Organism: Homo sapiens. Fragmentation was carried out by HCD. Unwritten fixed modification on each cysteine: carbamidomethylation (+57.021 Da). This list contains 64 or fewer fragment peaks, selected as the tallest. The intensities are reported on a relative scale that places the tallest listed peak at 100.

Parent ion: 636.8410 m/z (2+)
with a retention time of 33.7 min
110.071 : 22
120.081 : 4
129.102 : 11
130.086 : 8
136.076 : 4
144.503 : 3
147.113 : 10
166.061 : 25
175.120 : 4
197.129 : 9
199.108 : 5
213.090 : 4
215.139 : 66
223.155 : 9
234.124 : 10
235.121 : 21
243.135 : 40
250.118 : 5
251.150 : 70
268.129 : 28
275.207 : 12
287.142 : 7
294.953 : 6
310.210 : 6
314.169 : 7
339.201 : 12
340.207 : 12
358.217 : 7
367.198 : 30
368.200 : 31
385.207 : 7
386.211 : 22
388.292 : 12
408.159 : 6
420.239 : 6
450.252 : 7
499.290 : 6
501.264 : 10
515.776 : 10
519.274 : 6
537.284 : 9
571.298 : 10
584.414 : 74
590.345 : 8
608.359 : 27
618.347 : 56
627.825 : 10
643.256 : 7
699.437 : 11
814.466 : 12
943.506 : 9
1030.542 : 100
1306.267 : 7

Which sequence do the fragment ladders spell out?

Neutral mass 1271.667 Da (precursor m/z 636.8410, 2+).

y series, read from the C-terminus, beginning at water plus a proton (19.018):
y1 147.113: +128.095 = K
y2 275.207: +128.094 = K
y3 388.292: +113.085 = L/I
y5 584.414: +196.122 = a gap, perhaps P + V
y6 699.437: +115.023 = D
y7 814.466: +115.029 = D
y8 943.506: +129.040 = E
y9 1030.542: +87.036 = S
How far from the last y ion to MH+? 242.13 = a gap, perhaps E + L/I, or K + N

Result: [gap 242.13]SEDD[gap 196.122]LKK, incomplete where a mass is shown. Mass does not tell L from I, so L stands for either.

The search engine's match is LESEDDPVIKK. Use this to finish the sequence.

LE weighs 242.127, for the gap of 242.13.
PV weighs 196.121, for the gap of 196.122.
Total: 1271.661 Da calculated, 1271.667 Da from the precursor.

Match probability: 99%
Identified fragments: 147.113 (y_1); 275.207 (y_2); 388.292 (y_3); 584.414 (y_5); 699.437 (y_6); 814.466 (y_7); 943.506 (y_8); 1030.542 (y_9); 515.776 (y_9^2); 243.135 (b_2); 129.102 (y_1-H2O); 130.086 (y_1-NH3); 571.298 (y_10-H2O^2); 215.139 (a_2); 627.825 (parent-H2O^2); 197.129 (internal-PV)